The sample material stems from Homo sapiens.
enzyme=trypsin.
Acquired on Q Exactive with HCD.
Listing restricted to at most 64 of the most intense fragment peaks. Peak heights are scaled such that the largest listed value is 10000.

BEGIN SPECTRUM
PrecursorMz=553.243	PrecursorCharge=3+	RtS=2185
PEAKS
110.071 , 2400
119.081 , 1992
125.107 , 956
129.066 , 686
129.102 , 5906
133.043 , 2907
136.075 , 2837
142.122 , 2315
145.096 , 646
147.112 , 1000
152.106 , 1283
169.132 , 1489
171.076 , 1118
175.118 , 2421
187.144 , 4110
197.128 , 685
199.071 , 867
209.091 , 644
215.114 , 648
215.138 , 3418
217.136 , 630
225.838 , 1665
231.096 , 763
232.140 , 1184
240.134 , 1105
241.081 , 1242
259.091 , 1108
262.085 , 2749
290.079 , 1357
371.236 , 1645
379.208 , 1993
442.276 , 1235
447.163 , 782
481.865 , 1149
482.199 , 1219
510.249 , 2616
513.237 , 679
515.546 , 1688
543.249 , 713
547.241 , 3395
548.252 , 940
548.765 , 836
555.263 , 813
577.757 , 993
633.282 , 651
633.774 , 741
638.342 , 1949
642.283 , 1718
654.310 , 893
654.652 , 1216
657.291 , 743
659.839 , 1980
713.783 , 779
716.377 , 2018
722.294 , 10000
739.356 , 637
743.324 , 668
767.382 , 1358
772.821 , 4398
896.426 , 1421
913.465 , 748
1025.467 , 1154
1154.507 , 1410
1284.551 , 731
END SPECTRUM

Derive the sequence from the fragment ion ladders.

The precursor m/z of 553.243 at charge 3+ translates to a neutral mass of 1656.707 Da.

y series | from C-terminus | start H2O + H+ (19.018):
y1 175.118: +156.100 = R
y2 232.140: +57.022 = G
y3 379.208: +147.068 = F
y4 510.249: +131.041 = M
y5 638.342: +128.093 = K
y6 767.382: +129.040 = E
y7 896.426: +129.044 = E
y8 1025.467: +129.041 = E
y9 1154.507: +129.040 = E
Subtract the last y ion from the whole peptide (MH+): 503.21 = an open gap

That gives {503.21}EEEEKMFGR; these steps do not settle the rest.

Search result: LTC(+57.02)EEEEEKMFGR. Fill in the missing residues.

LTC(+57.02)E weighs 503.205, for the gap of 503.21.
The whole peptide comes to 1656.712 Da, against 1656.707 measured.

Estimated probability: 0.99
Fragment assignments: 175.118 = y1; 232.140 = y2; 379.208 = y3; 510.249 = y4; 638.342 = y5; 767.382 = y6; 896.426 = y7; 1025.467 = y8; 513.237 = y8++; 1154.507 = y9; 577.757 = y9++; 642.283 = y10++; 722.294 = y11++; 481.865 = y11+++; 772.821 = y12++; 515.546 = y12+++; 215.138 = b2; 215.114 = y2-NH3; 713.783 = y11-NH3++; 197.128 = b2-H2O; 187.144 = a2; 547.241 = prec-H2O+++; 231.096 = int EE-CO; 241.081 = int EE-H2O; 259.091 = int EE; 262.085 = int TC(+57.02); 290.079 = int C(+57.02)E; 133.043 = imm(C(cam)); 482.199 = y11+++ isotope